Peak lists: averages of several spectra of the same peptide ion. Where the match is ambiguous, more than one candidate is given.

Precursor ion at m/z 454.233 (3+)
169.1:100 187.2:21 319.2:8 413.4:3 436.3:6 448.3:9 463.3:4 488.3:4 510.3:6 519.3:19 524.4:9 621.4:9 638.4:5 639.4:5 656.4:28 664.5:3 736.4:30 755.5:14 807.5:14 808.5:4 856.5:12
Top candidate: APAPAPTVHADDAK 0.90
Molecular formula: C59H93N17O20
Assignments: 169.1 (b2), 656.4 (y6), 519.3 (y5), 755.5 (y7), 856.5 (y8), 448.3 (y4), 319.2 (b4-H2O), 639.4 (y6-NH3), 638.4 (y6-H2O), 488.3 (b6-NH3)

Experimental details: Biological source: Zea mays. How were the ions fragmented? By HCD. Fragments were measured at unit resolution, so match them within 0.5 m/z.